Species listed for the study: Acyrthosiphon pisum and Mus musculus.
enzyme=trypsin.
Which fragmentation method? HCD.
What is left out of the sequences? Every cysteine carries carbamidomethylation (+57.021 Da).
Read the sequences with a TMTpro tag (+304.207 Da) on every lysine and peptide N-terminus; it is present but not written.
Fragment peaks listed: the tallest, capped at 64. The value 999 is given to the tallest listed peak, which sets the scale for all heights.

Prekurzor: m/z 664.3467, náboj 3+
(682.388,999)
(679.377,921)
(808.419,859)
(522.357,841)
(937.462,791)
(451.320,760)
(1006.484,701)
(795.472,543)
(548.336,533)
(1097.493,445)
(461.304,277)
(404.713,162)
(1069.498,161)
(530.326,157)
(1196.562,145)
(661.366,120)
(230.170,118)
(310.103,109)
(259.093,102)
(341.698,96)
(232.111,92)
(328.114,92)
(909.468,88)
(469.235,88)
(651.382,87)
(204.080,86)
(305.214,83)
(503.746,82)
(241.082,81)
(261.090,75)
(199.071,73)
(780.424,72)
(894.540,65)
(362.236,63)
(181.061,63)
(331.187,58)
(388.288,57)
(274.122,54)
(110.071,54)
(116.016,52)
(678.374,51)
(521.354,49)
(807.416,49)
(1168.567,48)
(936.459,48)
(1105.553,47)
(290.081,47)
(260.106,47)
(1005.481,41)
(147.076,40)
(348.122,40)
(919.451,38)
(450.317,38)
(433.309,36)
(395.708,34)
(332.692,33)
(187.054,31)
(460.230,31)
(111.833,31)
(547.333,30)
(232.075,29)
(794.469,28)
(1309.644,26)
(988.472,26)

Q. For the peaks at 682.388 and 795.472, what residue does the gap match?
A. The separation is 113.084, consistent with leucine or isoleucine (L/I) at residue mass 113.084.

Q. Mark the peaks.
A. 451.320 y1 +K; 522.357 y2 +A; 682.388 y3 +C; 341.698 y3(2+); 795.472 y4 +L; 894.540 y5 +V; 362.236 b1 +G; 461.304 b2 +V; 548.336 b3 +S; 679.377 b4 +M; 808.419 b5 +E; 937.462 b6 +E; 1097.493 b7 +C; 1196.562 b8 +V; 1309.644 b9 +L; 530.326 b3-18; 661.366 b4-18; 919.451 b6-18; 433.309 a2; 651.382 a4; 780.424 a5; 909.468 a6; 1069.498 a7; 1168.567 a8; 204.080 int CA-28; 232.075 int CA; 232.111 int CV-28; 241.082 int EE-18; 259.093 int EE; 260.106 int CV; 261.090 int ME; 274.122 int LC; 290.081 int EC; 348.122 int SME; 305.214 cleaved tag

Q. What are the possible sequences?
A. {"GVSMEECVLCAK": 0.99}

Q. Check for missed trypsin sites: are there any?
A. No missed sites.

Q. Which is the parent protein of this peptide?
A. Formimidoyltransferase-cyclodeaminase (Ftcd, Q91XD4, Mus musculus), residues 98 to 109.

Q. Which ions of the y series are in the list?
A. y1, y2, y3, y4 and y5.

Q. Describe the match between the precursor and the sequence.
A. By calculation the m/z is 664.3467, which means an error of 0.0 ppm.